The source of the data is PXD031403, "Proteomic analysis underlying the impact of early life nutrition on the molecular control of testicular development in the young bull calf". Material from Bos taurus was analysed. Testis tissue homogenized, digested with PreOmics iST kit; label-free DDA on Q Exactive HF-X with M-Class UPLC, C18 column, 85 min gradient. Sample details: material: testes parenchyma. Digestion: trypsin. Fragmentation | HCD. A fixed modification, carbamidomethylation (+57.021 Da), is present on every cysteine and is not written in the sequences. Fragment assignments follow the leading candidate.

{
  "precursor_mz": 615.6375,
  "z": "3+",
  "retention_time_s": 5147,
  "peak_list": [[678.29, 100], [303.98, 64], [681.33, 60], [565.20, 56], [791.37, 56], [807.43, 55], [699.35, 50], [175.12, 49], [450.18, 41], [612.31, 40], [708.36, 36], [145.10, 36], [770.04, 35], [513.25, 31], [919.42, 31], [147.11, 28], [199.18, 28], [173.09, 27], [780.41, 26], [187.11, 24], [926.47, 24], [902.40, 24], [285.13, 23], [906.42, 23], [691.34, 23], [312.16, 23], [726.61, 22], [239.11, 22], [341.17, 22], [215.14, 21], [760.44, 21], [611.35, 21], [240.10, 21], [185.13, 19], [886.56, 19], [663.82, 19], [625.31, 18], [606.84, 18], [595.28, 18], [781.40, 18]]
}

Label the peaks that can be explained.
175.12 is y1 +R | 450.18 is y3 +CD | 565.20 is y4 +D | 678.29 is y5 +L | 791.37 is y6 +L | 285.13 is b2 +HF | 513.25 is b4 +VE | 612.31 is b5 +V | 699.35 is b6 +S | 926.47 is b8 +VQ | 902.40 is y7-NH3 | 681.33 is b6-H2O | 341.17 is b6-H2O++ | 780.41 is b7-H2O | 187.11 is VS internal

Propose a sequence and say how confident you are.
HFVEVSVQQLLDCDR
Confidence: secure

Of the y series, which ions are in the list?
y1, y3, y4, y5 and y6.

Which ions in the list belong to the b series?
b2, b4, b5, b6 and b8.